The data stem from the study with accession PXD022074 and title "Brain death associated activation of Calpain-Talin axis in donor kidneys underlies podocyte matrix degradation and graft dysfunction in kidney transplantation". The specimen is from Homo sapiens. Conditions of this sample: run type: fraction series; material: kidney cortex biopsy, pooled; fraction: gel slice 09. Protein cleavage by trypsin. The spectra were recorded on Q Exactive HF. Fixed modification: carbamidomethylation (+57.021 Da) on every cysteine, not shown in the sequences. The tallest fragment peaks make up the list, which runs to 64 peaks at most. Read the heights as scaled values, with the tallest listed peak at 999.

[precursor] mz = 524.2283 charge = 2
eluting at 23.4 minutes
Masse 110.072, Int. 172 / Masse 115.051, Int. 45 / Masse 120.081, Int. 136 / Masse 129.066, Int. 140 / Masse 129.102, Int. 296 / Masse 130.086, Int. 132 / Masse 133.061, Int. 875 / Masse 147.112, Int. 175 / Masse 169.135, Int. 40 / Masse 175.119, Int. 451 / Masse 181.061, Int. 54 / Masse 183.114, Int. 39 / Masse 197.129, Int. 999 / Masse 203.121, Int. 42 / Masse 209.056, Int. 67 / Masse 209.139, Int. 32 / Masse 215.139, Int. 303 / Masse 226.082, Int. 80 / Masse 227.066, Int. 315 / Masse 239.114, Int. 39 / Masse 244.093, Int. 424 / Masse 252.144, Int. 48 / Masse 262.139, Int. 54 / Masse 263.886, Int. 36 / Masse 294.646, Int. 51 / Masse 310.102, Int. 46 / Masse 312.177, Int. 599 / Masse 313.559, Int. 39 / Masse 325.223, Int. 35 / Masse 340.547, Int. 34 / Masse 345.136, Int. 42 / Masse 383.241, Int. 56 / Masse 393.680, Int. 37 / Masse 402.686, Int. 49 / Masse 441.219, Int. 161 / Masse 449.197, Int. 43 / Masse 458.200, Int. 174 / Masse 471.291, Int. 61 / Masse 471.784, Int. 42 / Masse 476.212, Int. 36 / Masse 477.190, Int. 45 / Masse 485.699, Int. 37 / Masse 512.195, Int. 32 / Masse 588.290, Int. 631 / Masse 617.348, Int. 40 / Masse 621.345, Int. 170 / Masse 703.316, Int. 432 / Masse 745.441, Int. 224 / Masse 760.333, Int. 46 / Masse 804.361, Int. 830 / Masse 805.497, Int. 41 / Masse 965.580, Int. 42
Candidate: DQTDFEHR
Reliability: almost certain
Calculated mass: 1046.4417 Da | Precursor mass error: +0.3 ppm | Intensity explained: 51% | Source protein: ATP-dependent 6-phosphofructokinase, muscle type (PFKM, P08237) | Protein positions: 728-735 | Protein's organism: Homo sapiens | Residues whose order the peaks leave open: D1-Q2
Fragment annotation: 804.361 y6+ | 588.290 y4+ | 312.177 y2+ | 175.119 y1+ | 703.316 y5+ | 244.093 b2+ | 227.066 b2-NH3+ | 458.200 y7-NH3++ | 110.072 imm(H) | 441.219 y3+ | 120.081 imm(F) | 226.082 b2-H2O+ | 294.646 y4++ | 402.686 y6++ | 345.136 b3+ | 393.680 y6-H2O++